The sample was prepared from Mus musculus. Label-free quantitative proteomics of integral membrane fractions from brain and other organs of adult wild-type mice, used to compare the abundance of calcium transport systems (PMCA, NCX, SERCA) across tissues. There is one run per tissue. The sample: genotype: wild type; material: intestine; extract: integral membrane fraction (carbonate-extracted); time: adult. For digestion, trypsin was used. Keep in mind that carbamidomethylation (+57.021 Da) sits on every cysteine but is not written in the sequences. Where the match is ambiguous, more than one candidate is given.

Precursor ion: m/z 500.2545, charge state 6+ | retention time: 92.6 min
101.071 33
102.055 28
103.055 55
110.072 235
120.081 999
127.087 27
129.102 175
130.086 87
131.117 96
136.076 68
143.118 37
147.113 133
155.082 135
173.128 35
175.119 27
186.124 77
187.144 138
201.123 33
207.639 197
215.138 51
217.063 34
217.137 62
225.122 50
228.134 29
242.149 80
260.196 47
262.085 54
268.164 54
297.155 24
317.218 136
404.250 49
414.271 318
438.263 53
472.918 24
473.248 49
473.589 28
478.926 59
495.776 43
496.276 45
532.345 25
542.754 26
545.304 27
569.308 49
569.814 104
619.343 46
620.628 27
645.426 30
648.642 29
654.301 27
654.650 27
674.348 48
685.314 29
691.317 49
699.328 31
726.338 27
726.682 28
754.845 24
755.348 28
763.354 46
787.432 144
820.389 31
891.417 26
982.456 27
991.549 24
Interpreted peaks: 101.071 = immonium Q, 102.055 = immonium E, 110.072 = immonium H, 120.081 = immonium F, 127.087 = int. PG-CO, 129.102 = y1-H2O, 130.086 = y1-NH3, 147.113 = y1, 155.082 = int. PG, 173.128 = int. VT-CO, 201.123 = int. VT, 207.639 = y4^2, 225.122 = b2-NH3, 242.149 = b2, 260.196 = y2, 268.164 = int. PGL, 317.218 = y3, 414.271 = y4
Shortlist:
- LQNVGVHVTHHHVEDGFHGTFSFPGLK (confidence 60%)